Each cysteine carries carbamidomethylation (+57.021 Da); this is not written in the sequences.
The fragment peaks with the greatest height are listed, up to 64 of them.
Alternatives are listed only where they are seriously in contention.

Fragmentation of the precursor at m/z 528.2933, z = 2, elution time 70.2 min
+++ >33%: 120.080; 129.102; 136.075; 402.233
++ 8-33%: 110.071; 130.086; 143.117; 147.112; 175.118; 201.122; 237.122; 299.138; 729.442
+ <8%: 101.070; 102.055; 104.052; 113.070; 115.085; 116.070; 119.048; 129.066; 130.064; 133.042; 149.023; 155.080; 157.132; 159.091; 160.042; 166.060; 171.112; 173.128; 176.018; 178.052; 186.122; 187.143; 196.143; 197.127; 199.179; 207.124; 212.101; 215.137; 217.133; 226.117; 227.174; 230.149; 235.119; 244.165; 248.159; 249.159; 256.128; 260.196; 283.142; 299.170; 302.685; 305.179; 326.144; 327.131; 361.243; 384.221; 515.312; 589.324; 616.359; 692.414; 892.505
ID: YYLTLPGTK
Estimated confidence: almost certain
Modifications: none
Monoisotopic mass: 1054.5699 Da
Error: +2.0 ppm
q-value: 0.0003
From protein: Dedicator of cytokinesis protein 5 (Dock5, B2RY04)
Protein positions: 584-592
Taxon: Mus musculus
Measured neutral mass: 1054.572 Da
Order not shown by the fragments: none
Assignments: [(129.102, "y_1-H2O+"), (130.086, "y_1-NH3+"), (136.075, "Imm-Y"), (147.112, "y_1+"), (155.080, "int(PG)"), (187.143, "int(LT-CO)"), (197.127, "int(LT-H2O)"), (215.137, "int(LT)"), (230.149, "y_2-H2O+"), (248.159, "y_2+"), (249.159, "y_5-H2O++"), (256.128, "int(PGT)"), (299.138, "a_2+"), (305.179, "y_3+"), (327.131, "b_2+"), (384.221, "y_4-H2O+"), (402.233, "y_4+"), (515.312, "y_5+"), (616.359, "y_6+"), (729.442, "y_7+"), (892.505, "y_8+")]

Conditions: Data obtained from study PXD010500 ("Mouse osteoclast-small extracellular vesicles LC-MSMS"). The sample material stems from Mus musculus. Experimental condition: strain: RAW264.7; material: small extracellular vesicles from maturing osteoclasts; treatment: RANKL 100 ng/mL and M-CSF 10 ng/mL; medium: alpha-MEM with 10% FBS; extract: 100,000 g pellet, tryptic digest. Proteins were cut into peptides with trypsin. Acquisition was done on Q Exactive.